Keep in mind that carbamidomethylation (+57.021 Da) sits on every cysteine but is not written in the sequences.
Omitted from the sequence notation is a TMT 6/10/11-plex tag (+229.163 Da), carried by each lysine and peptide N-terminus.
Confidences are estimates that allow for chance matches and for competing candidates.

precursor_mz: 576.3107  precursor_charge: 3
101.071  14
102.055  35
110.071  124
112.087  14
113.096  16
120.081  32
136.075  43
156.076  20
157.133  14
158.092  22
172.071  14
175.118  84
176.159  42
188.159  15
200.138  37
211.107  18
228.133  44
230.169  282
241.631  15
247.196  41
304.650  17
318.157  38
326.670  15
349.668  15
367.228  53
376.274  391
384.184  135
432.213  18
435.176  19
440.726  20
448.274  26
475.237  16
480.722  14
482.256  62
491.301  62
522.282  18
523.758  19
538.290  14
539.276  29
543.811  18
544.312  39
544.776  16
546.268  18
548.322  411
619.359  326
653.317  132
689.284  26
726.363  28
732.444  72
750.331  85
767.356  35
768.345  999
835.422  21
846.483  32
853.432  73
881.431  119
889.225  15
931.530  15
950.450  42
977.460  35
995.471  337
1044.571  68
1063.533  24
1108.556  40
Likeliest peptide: HN(deam)GNDLNLAGDK (98%)
Mods: deamidation on N2
Molecular formula: C67[13C]8H121N19[15N]2O25
Mass error: +3.0 ppm
Measured neutral mass: 1725.910 Da
Residues the ladder does not order: none
Annotated peaks: 376.274: y1, 491.301: y2, 548.322: y3, 619.359: y4, 732.444: y5, 846.483: y6, 367.228: b1, 482.256: b2, 241.631: b2++, 539.276: b3, 653.317: b4, 768.345: b5, 881.431: b6, 995.471: b7, 1108.556: b8, 318.157: b4-H2O++, 750.331: b5-H2O, 432.213: b6-H2O++, 977.460: b7-H2O, 546.268: b8-NH3++, 853.432: a6, 172.071: GN internal, 200.138: LN-CO internal, 228.133: LN internal, 110.071: immonium H, 230.169: tag ion

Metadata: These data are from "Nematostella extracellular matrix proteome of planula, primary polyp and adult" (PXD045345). The sample was sourced from Nematostella vectensis. The sample: material: decellularized mesoglea (extracellular matrix). Proteolysis was carried out with trypsin. Data acquired on Q Exactive.